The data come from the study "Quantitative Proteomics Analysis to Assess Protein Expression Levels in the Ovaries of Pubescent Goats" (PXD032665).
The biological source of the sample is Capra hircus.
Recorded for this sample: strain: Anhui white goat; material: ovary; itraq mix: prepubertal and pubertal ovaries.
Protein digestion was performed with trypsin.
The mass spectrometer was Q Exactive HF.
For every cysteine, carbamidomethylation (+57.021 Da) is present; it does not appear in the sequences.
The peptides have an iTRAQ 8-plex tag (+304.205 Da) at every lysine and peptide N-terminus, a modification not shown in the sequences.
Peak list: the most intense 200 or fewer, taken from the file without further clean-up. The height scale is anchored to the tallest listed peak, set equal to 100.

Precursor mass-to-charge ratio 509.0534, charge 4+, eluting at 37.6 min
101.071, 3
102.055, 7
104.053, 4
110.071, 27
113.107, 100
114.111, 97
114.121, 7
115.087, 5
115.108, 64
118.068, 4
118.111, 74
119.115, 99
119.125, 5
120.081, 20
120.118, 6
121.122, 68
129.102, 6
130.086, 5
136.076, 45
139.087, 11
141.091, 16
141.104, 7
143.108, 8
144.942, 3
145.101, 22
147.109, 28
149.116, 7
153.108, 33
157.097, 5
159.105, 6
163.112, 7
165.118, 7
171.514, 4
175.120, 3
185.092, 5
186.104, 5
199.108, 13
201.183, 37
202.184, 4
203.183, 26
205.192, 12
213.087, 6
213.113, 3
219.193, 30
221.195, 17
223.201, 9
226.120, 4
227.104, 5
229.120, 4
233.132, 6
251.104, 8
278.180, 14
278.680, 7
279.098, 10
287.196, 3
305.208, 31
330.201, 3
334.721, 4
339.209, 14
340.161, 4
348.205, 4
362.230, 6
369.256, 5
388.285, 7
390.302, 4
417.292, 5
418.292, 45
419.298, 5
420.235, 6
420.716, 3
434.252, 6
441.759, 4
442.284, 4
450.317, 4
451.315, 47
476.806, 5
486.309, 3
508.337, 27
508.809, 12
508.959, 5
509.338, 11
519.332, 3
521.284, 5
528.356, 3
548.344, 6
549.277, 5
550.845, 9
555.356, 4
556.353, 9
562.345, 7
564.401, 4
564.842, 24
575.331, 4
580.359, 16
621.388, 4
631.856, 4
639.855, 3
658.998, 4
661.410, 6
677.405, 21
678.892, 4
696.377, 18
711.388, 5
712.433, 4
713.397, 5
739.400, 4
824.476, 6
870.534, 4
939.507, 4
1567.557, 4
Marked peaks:
- imm E, 102.055
- tag reporter, 113.107
- tag reporter, 114.111
- tag reporter, 114.121
- tag reporter, 115.108
- tag reporter, 118.111
- tag reporter, 119.115
- tag reporter, 120.118
- tag reporter, 121.122
- imm Y, 136.076
- tag ion, 305.208
- y(3)-H2O++, 330.201
- y(3)++, 339.209
- a(1), 390.302
- b(1), 418.292
- b(1) isotope, 419.298
- y(1), 451.315
- y(2)-H2O, 562.345
- b(4)++, 564.842
- y(2), 580.359
- b(5)++, 621.388
- DKI internal, 661.410
- y(3), 677.405
- b(6)++, 678.892
- b(3), 696.377
- YDK internal, 711.388
- YDKI internal, 824.476
Leading candidate: LYDKIDPEK
Posterior probability: 0.99
PTMs: only the fixed ones | Elemental formula: C72[13C]21H153N20[15N]3O26 | Theoretical neutral mass: 2032.1973 Da | Precursor error: -6.3 ppm | Intensity explained: 55% | Bonds covered: 7 of 8 | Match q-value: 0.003 | Observed mass: 2032.184 Da